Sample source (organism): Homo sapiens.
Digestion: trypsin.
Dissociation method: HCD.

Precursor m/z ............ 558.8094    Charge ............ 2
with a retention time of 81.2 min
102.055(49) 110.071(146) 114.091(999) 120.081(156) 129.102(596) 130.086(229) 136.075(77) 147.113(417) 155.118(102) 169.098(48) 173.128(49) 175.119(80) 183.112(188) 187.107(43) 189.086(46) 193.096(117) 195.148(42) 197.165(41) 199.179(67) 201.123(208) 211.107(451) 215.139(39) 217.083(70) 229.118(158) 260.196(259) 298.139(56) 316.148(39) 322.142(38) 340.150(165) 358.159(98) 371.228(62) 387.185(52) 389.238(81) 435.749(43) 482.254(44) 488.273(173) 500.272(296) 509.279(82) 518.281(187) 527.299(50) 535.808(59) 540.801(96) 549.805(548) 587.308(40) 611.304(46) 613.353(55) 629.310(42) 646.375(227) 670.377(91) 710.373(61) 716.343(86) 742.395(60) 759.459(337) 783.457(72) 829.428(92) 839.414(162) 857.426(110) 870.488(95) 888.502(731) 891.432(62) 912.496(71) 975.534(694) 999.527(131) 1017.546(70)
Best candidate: (ac)-VSELKEELK
Match confidence: very high
Elemental formula: C49H85N11O18
Theoretical neutral mass: 1115.6074 Da
Intensity explained: 76%
Cleavages seen: 8 of 8
Source protein: Heterogeneous nuclear ribonucleoprotein U (HNRNPU, Q00839)
Species: Homo sapiens
Residues the ladder does not order: none
Peak annotations:
* 147.11 = y1
* 260.20 = y2
* 389.24 = y3
* 518.28 = y4
* 646.38 = y5
* 759.46 = y6
* 888.50 = y7
* 975.53 = y8
* 488.27 = y8(2+)
* 229.12 = b2
* 358.16 = b3
* 857.43 = b7
* 129.10 = y1-18
* 130.09 = y1-17
* 371.23 = y3-18
* 500.27 = y4-18
* 870.49 = y7-18
* 435.75 = y7-18(2+)
* 211.11 = b2-18
* 340.15 = b3-18
* 710.37 = b6-18
* 839.41 = b7-18
* 114.09 = a1
* 201.12 = a2
* 829.43 = a7
* 549.81 = p-18(2+)
* 189.09 = internal SE-28
* 217.08 = internal SE
* 387.19 = internal KEE
* 102.06 = immonium E